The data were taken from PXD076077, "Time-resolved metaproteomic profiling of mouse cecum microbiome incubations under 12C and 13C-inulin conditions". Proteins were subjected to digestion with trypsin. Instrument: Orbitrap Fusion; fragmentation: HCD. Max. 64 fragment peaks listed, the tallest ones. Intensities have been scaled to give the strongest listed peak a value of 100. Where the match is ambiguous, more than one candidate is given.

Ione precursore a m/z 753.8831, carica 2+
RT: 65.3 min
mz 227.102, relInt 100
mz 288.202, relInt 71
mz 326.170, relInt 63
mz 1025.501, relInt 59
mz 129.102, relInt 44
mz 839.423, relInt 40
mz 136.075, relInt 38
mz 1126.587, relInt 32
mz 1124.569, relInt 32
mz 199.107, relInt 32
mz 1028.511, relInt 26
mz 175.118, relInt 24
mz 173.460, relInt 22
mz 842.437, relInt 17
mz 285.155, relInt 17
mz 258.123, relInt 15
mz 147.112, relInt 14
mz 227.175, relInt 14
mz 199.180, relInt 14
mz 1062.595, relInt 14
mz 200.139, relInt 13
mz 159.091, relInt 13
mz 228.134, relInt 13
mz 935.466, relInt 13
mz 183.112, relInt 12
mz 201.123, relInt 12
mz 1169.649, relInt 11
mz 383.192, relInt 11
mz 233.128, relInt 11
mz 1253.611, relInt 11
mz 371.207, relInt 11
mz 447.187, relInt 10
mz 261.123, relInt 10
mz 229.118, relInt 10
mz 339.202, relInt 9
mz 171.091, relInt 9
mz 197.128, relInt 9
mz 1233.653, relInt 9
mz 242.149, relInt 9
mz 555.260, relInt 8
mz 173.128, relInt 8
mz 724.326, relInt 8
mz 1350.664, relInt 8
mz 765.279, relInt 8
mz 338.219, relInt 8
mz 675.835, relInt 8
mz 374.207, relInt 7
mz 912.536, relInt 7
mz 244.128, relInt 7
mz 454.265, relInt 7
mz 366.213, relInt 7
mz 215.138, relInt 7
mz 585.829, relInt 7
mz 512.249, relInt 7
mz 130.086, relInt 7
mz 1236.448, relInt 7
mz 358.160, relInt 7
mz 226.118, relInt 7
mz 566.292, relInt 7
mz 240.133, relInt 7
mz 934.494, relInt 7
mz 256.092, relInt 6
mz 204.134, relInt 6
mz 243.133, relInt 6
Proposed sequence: GVPEVWSSVYDIR, confident
PTMs: none; Error: +0.1 ppm; Matched intensity: 41%; Bonds covered: 8 of 12; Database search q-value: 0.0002; Measured neutral mass: 1505.752 Da; Residues whose order the peaks leave open: G1-V2, S7-V9, Y10-D11
Peak assignments:
129.102 → a2
136.075 → Y immonium
159.091 → W immonium
175.118 → y1
288.202 → y2
326.170 → int. VPE
383.192 → b4
512.249 → int. PEVW
566.292 → y4
675.835 → y11^2
839.423 → y7
1025.501 → y8
1124.569 → y9
1253.611 → y10
1350.664 → y11